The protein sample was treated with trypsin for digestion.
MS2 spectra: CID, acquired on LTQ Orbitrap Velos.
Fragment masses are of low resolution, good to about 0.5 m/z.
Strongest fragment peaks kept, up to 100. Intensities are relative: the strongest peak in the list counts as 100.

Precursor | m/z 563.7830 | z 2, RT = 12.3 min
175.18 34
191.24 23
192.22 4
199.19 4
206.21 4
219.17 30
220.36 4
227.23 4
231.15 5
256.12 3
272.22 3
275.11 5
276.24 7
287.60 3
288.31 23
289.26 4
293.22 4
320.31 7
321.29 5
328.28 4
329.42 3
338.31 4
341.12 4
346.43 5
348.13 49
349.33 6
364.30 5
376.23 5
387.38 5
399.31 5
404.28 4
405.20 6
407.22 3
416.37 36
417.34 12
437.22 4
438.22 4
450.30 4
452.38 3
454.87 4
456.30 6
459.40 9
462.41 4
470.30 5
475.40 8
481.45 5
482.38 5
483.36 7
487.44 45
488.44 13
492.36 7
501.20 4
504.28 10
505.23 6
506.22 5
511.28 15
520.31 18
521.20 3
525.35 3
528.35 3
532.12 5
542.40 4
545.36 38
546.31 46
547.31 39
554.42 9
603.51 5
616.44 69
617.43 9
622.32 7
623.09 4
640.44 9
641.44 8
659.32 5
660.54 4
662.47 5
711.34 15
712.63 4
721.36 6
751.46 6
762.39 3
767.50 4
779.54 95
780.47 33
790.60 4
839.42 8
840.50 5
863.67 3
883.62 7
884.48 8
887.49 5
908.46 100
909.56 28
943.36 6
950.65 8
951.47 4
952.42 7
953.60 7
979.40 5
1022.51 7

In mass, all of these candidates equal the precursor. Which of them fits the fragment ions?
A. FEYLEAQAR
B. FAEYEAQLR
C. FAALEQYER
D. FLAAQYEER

The answer is B, FAEYEAQLR.

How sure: near certain
Peak annotations: 175.18 = y1 | 288.31 = y2 | 416.37 = y3 | 487.44 = y4 | 616.44 = y5 | 779.54 = y6 | 908.46 = y7 | 219.17 = b2 | 348.13 = b3 | 511.28 = b4 | 640.44 = b5 | 711.34 = b6 | 839.42 = b7 | 952.42 = b8 | 399.31 = y3-NH3 | 470.30 = y4-NH3 | 622.32 = b5-H2O | 191.24 = a2 | 320.31 = a3 | 417.34 = y3 isotope | 488.44 = y4 isotope | 617.43 = y5 isotope | 780.47 = y6 isotope | 840.50 = b7 isotope | 909.56 = y7 isotope